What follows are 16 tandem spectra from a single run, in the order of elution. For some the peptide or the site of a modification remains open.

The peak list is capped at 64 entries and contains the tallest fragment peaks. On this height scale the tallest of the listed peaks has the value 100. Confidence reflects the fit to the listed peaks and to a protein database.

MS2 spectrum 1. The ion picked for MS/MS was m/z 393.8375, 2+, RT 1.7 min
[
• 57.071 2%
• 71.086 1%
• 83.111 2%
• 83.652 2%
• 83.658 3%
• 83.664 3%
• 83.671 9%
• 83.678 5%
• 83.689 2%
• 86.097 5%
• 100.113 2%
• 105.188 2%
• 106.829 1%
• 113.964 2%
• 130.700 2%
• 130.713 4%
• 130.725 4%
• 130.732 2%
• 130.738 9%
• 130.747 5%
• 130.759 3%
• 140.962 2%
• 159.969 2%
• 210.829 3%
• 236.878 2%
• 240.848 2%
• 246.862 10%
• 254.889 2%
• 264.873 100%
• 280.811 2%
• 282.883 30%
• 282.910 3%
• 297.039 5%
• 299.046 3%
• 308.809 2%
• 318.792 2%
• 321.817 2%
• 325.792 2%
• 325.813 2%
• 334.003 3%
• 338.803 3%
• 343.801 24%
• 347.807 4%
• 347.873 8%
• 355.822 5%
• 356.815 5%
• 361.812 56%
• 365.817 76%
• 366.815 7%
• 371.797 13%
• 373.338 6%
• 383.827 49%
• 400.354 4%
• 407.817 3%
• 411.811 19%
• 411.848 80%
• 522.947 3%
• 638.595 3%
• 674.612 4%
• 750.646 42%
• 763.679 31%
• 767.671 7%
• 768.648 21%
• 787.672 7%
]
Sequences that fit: unidentified

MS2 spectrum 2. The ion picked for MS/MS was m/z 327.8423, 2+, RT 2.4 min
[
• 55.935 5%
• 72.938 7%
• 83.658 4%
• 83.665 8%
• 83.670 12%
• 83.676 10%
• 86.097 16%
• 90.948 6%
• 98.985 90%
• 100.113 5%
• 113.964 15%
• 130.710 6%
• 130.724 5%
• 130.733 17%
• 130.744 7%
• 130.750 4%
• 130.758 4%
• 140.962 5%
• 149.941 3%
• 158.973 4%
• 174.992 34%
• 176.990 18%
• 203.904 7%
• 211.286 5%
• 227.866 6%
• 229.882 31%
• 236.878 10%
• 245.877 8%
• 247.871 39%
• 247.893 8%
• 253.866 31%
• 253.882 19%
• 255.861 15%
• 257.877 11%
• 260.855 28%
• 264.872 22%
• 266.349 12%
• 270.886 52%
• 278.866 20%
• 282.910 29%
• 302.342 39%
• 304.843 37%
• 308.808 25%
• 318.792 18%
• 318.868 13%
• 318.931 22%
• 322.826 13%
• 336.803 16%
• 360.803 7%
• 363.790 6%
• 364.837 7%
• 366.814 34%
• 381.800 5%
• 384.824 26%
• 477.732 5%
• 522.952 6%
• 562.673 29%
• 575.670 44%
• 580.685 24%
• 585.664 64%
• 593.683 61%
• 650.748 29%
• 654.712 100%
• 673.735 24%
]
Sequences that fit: unassigned

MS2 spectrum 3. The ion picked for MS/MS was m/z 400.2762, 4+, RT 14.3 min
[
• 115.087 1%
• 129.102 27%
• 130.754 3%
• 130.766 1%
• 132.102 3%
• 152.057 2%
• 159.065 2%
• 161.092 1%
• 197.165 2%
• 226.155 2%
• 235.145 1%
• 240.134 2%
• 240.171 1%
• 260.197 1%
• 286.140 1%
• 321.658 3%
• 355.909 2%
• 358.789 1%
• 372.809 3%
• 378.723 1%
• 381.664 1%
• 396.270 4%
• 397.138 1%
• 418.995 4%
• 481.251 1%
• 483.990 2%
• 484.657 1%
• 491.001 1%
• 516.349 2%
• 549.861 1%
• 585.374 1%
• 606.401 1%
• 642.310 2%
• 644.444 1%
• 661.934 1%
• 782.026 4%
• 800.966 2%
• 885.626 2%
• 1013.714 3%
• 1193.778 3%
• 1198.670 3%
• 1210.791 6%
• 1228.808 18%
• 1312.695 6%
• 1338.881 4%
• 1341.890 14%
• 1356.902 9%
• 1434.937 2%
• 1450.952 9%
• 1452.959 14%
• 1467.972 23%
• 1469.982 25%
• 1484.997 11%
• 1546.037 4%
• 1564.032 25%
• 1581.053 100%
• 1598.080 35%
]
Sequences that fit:
  KKISQKKLKKQKL (99%)
Formula: C73H140N22O17
Calculated monoisotopic mass: 1597.0767 Da
Bond coverage: 9 of 12
Explained peaks: 129.102 b2²⁺; 132.102 y1; 240.171 b2-NH3; 260.197 y2; 516.349 y4; 585.374 b5; 606.401 y10-NH3²⁺; 644.444 y5; 885.626 y7; 1013.714 y8; 1210.791 y10-H2O; 1228.808 y10; 1338.881 b11; 1341.890 y11; 1452.959 y12-NH3; 1469.982 y12; 1598.080 precursor

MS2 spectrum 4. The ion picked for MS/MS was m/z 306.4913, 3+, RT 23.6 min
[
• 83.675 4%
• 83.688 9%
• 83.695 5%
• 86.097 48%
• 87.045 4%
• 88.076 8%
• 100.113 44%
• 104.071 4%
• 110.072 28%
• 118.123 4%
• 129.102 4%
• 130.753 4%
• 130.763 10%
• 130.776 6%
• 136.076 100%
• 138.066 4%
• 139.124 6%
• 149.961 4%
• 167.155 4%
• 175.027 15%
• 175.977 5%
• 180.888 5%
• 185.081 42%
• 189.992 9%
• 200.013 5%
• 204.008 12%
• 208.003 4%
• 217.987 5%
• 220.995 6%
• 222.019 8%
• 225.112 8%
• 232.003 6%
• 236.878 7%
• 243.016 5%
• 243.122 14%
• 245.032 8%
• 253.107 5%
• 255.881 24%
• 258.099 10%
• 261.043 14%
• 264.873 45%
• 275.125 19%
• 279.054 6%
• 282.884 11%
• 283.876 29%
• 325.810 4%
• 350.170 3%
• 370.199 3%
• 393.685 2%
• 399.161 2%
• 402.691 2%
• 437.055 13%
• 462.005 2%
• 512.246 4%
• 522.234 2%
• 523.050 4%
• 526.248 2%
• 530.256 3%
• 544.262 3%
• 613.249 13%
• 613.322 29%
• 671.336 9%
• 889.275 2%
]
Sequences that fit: unassigned

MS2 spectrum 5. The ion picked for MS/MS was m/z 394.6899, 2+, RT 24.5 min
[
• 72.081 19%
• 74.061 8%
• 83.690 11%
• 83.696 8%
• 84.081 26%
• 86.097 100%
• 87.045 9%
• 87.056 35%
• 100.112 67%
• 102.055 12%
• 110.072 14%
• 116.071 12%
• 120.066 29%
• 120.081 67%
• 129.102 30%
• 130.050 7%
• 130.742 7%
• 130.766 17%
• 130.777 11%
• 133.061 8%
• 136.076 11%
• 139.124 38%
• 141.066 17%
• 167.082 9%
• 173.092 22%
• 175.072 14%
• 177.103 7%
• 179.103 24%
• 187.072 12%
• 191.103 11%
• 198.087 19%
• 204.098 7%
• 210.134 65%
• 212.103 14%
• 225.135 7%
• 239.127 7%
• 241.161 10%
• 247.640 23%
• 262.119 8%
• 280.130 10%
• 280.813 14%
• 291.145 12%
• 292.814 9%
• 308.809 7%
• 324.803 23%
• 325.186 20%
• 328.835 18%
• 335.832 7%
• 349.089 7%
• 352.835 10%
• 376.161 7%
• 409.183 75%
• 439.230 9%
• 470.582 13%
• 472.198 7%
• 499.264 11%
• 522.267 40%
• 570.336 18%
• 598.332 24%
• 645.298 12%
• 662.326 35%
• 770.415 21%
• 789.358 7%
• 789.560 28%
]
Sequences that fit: no confident match

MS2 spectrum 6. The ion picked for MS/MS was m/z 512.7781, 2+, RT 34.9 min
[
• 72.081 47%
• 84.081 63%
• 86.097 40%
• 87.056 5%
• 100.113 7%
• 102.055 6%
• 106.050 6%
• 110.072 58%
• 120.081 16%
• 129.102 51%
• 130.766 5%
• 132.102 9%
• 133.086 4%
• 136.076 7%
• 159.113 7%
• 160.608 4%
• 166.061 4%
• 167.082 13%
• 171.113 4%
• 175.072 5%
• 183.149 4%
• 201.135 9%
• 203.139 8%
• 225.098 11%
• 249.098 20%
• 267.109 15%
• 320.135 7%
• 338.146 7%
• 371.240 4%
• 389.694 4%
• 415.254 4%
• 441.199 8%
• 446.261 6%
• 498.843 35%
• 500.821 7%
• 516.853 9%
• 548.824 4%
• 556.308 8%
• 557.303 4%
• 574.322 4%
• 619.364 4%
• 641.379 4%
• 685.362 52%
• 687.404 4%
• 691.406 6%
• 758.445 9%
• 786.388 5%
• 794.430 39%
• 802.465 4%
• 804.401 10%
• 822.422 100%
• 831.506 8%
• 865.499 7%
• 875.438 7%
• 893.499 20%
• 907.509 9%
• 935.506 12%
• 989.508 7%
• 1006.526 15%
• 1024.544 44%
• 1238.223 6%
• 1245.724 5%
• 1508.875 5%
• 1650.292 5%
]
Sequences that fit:
  EHALQKDAL (90%)
Formula: C44H73N13O15
Calculated monoisotopic mass: 1023.5349 Da
Bond coverage: 6 of 8
Explained peaks: 84.081 imm(K-NH3); 86.097 imm(L/I); 102.055 a1; 110.072 imm(H); 132.102 y1; 203.139 y2; 249.098 b2-H2O; 267.109 b2; 320.135 b3-H2O; 338.146 b3; 446.261 y4; 556.308 y5-H2O; 574.322 y5; 687.404 y6; 758.445 y7; 804.401 b7-H2O; 875.438 b8-H2O; 1024.544 precursor

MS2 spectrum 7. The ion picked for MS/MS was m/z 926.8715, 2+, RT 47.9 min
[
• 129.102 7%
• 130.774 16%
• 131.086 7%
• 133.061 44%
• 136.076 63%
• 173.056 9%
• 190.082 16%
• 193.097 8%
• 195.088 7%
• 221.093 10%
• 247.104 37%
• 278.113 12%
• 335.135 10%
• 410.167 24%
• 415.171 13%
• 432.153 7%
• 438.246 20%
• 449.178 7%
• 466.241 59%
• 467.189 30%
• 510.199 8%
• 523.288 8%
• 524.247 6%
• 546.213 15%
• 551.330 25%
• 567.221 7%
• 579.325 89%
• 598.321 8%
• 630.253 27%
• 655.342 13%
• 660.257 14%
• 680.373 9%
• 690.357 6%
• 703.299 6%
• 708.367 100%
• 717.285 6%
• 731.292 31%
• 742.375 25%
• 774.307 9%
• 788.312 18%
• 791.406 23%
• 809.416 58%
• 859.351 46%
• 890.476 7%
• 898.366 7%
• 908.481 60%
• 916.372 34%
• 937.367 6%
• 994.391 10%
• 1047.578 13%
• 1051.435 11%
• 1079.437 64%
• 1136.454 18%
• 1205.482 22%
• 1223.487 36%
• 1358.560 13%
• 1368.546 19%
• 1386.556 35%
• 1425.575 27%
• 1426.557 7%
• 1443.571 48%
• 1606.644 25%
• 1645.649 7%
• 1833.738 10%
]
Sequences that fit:
  HGGYMNAGAGYGSYGYGGN (99%)
Formula: C80H105N23O27S
Calculated monoisotopic mass: 1851.7271 Da
Bond coverage: 16 of 18
Explained peaks: 133.061 y1; 136.076 imm(Y); 173.056 y2-NH3; 190.082 y2; 193.097 GY-CO internal; 195.088 b2; 221.093 GY internal; 247.104 y3; 278.113 GGY internal; 335.135 GYGG internal; 410.167 y4; 415.171 b4; 467.189 y5; 546.213 b5; 630.253 y6; 660.257 b6; 703.299 a7; 717.285 y7; 731.292 b7; 774.307 y8; 788.312 b8; 859.351 b9; 898.366 b10-H2O; 916.372 b10; 937.367 y9; 994.391 y10; 1051.435 a11; 1079.437 b11; 1136.454 b12; 1205.482 b13-H2O; 1223.487 b13; 1358.560 a14; 1368.546 b14-H2O; 1386.556 b14; 1425.575 b15-H2O; 1426.557 b15-NH3; 1443.571 b15; 1606.644 b16; 1645.649 b17-H2O

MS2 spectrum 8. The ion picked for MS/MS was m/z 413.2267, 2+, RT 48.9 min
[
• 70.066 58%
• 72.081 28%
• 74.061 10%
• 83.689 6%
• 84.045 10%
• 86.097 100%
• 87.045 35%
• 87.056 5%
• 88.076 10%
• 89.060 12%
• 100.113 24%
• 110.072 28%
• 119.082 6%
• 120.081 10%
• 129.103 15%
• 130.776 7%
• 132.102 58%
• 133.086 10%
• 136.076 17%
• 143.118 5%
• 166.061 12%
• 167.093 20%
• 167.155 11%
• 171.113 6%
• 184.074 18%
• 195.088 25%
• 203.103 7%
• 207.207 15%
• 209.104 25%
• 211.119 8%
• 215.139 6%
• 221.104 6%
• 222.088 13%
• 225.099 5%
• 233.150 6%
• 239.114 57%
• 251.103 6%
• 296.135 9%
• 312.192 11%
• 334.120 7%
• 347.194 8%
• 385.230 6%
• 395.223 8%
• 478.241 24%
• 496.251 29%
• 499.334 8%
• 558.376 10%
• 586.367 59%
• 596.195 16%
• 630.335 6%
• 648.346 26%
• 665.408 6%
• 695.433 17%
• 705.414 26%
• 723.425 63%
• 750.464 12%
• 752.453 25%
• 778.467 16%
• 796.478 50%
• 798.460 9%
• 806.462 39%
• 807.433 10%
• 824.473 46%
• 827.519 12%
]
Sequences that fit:
  AHSLSPTL (85%)
Formula: C36H60N10O12
Calculated monoisotopic mass: 824.4392 Da
Bond coverage: 5 of 7
Explained peaks: 70.066 imm(P); 74.061 imm(T); 86.097 imm(L/I); 110.072 imm(H); 132.102 y1; 209.104 b2; 215.139 y2-H2O; 233.150 y2; 296.135 b3; 312.192 y3-H2O; 478.241 b5-H2O; 496.251 b5

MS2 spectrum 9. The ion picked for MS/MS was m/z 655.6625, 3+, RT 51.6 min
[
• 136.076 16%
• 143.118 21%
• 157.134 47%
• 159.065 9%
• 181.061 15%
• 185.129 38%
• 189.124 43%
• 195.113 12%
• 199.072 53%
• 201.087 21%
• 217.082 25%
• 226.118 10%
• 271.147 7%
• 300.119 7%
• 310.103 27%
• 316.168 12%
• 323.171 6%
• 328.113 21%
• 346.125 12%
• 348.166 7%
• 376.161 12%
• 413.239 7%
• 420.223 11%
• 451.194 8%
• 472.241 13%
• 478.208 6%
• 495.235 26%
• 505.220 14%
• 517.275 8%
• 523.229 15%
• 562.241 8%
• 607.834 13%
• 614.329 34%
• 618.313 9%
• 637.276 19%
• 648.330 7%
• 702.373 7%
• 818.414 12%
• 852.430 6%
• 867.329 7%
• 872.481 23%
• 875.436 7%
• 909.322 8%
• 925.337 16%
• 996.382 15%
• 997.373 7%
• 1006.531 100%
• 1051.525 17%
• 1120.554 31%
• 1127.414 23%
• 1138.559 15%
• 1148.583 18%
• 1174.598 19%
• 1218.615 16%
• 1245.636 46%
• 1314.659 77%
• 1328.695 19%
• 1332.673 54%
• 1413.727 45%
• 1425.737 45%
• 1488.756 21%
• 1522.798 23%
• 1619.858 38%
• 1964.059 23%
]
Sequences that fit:
  [Acetyl]-SSEPPPPPQPPTHQASVGL (90%)
Formula: C87H133N23O29
Calculated monoisotopic mass: 1963.9640 Da
Bond coverage: 7 of 18
Explained peaks: 189.124 y2; 199.072 b2-H2O; 217.082 b2; 323.171 PPQ internal; 328.113 b3-H2O; 346.125 b3; 420.223 PPPQ internal; 517.275 PPPPQ internal; 614.329 PPPPPQ internal; 637.276 b6; 1006.531 y10; 1328.695 y13; 1425.737 y14; 1522.798 y15; 1619.858 y16

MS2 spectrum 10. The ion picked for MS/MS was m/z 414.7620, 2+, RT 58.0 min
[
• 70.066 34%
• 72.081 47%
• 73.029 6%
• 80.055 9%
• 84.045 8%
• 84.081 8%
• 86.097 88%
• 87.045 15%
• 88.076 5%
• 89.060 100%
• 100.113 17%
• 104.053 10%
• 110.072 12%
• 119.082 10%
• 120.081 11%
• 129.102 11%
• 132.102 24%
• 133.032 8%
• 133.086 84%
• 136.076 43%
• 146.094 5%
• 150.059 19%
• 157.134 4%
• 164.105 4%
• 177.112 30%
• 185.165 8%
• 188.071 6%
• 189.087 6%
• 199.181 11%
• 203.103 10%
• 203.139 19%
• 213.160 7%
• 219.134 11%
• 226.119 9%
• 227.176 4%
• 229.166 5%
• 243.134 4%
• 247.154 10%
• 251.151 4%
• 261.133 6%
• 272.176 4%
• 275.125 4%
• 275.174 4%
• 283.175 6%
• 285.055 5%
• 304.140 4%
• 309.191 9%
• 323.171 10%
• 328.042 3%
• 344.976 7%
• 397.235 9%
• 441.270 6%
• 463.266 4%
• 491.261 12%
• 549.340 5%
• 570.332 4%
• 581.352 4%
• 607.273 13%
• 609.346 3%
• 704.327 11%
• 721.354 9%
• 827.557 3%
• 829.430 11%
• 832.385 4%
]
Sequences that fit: unknown

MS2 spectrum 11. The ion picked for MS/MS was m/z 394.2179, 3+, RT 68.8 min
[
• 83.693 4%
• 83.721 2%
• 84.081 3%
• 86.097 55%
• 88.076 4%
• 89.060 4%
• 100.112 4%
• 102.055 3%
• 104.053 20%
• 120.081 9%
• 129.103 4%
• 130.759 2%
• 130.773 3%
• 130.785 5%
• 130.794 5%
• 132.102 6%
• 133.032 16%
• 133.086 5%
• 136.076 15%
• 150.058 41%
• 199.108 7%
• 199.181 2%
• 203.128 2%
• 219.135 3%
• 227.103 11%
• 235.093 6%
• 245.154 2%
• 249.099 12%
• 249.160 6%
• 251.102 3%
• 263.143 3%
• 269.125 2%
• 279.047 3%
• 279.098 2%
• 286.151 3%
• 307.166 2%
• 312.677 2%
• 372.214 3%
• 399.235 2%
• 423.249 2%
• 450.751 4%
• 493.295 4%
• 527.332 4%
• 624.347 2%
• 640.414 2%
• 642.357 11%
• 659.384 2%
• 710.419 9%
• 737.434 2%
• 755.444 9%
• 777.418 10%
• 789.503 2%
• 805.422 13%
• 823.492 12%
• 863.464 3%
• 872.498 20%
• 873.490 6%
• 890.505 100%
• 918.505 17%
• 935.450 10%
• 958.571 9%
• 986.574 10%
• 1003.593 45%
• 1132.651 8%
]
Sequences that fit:
  ERIKDYLLM (99%)
Formula: C53H89N13O15S
Calculated monoisotopic mass: 1179.6322 Da
Bond coverage: 7 of 8
Explained peaks: 84.081 imm(K-NH3); 86.097 imm(L/I); 102.055 a1; 104.053 imm(M); 136.076 imm(Y); 150.058 y1; 263.143 y2; 269.125 b2-NH3; 286.151 b2; 312.677 b5-H2O²⁺; 399.235 b3; 450.751 b7-H2O²⁺; 527.332 b4; 624.347 b5-H2O; 642.357 b5; 805.422 b6; 890.505 a7; 918.505 b7

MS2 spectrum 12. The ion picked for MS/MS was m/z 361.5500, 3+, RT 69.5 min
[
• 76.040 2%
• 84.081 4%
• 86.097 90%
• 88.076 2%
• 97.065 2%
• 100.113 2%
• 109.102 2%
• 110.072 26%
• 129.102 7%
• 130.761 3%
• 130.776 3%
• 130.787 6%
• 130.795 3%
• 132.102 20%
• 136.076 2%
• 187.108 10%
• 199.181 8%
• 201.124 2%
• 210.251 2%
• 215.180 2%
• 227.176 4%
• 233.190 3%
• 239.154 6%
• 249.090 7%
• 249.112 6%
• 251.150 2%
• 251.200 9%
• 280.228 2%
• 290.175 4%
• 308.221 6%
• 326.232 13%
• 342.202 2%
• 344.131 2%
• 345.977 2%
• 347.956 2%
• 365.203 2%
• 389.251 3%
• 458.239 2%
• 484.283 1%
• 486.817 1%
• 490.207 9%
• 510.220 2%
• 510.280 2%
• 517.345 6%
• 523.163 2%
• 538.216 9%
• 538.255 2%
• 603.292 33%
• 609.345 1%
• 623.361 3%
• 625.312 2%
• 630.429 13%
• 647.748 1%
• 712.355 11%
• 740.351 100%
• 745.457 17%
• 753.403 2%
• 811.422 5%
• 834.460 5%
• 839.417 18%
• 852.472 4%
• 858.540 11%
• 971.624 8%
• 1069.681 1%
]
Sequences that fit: not identified
Some peaks fit a peptide that may have been co-isolated: ILLDIKTRL, 3+, precursor 362.24. Ions: 132.102 y1; 227.176 b2; 389.251 y3; 517.345 y4; 630.429 y5; 745.457 y6; 858.540 y7; 971.624 y8

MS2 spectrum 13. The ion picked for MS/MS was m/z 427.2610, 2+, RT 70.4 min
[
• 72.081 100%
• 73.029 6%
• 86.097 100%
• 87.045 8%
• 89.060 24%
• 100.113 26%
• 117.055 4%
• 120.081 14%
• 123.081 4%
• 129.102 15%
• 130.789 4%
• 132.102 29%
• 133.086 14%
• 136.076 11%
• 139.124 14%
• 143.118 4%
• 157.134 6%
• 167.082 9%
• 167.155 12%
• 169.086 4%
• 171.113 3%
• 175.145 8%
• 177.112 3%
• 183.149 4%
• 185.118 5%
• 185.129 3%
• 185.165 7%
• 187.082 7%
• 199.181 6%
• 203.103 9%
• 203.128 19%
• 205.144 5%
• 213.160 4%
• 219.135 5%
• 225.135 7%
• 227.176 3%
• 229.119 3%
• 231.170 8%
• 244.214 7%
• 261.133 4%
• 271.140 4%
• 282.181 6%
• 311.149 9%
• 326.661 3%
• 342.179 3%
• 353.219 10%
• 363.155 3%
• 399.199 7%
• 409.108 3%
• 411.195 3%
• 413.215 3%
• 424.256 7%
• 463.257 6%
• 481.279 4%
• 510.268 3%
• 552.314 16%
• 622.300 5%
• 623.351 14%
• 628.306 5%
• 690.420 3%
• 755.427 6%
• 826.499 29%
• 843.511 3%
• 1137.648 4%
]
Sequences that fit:
  AQAPIAAVL (65%)
  APAGALAAVL (20%)
More than one peptide fits the precursor and some of the fragments.
Explained peaks for the leading candidate: 72.081 imm(V); 86.097 imm(L/I); 132.102 y1; 143.118 AV-CO internal; 157.134 IA-CO internal; 171.113 AV internal; 185.129 IA internal; 213.160 y2-H2O; 231.170 y2; 271.140 b3; 282.181 API internal; 353.219 APIA internal; 481.279 b5; 552.314 b6; 623.351 b7

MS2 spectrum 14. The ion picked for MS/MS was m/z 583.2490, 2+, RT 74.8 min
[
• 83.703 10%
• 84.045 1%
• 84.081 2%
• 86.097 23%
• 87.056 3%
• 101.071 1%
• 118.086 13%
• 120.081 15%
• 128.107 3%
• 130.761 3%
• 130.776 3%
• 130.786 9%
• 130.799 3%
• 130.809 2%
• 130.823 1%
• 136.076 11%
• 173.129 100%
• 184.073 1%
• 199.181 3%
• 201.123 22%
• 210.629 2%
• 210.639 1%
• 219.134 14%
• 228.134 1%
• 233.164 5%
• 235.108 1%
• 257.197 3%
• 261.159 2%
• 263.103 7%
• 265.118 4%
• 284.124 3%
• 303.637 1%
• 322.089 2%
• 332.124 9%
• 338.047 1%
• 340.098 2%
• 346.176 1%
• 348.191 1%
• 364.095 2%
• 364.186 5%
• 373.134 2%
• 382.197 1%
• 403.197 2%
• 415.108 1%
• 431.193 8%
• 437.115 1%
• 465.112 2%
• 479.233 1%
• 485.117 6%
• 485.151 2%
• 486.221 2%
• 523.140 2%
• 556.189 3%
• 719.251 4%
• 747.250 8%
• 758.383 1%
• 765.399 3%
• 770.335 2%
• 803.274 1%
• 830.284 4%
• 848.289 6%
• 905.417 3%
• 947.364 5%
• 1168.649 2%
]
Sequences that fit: no reliable match

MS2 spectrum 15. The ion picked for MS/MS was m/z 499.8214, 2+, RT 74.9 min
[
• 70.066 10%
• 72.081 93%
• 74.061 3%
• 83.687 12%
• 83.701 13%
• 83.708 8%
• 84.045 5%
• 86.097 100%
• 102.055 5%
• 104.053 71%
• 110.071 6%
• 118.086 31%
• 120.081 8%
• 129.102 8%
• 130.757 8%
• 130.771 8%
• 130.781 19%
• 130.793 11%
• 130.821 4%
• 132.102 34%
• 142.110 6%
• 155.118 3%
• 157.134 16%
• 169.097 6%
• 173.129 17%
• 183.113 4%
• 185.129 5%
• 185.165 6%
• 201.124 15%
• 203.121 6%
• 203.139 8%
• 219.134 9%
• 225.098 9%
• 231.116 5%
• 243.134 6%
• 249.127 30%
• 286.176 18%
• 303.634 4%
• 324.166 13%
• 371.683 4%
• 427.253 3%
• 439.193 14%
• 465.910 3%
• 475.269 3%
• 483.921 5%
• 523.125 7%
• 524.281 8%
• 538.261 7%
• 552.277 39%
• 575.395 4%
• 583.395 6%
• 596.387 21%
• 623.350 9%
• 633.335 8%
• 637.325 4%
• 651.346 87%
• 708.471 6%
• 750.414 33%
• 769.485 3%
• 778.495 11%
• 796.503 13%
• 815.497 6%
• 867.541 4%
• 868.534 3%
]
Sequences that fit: no reliable match
Some peaks fit a peptide that may have been co-isolated: SHVDLVVMV, 2+, precursor 499.77. Ions: 118.086 y1; 225.098 b2; 249.127 y2; 324.166 b3; 439.193 b4; 552.277 b5; 651.346 b6; 750.414 b7

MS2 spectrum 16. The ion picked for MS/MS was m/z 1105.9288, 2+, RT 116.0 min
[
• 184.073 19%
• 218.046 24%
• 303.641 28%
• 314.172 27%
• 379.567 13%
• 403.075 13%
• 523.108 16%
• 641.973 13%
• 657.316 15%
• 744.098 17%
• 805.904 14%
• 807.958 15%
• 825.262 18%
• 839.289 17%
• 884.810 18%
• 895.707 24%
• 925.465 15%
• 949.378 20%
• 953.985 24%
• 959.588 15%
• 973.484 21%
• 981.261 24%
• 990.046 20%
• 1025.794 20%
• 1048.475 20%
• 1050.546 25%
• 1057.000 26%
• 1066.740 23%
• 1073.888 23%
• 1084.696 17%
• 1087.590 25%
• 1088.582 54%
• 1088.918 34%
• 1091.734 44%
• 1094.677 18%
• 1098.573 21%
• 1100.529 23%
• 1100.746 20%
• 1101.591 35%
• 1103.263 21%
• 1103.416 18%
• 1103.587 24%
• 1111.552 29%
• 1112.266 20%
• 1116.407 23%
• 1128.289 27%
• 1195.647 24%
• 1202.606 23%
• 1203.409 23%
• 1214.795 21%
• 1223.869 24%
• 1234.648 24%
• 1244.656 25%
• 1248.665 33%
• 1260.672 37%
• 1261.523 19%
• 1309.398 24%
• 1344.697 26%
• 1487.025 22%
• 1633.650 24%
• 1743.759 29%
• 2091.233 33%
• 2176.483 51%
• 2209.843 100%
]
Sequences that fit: unknown

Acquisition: Derived from Homo sapiens. Frozen tumor tissue homogenized in CHAPS lysis buffer; MHC I complexes immunoprecipitated with W6/32 antibody beads, acid-eluted, peptides desalted on C18 stage tips; label-free nanoLC-MS/MS (C18, positive mode) on Q Exactive HF or Orbitrap Exploris 480. Recorded for this sample: material: lung tumor tissue; clinical group: non-small cell lung carcinoma; extract: MHC class I immunoprecipitation (W6/32), eluted peptides. No digest: the peptides were measured without adding a protease.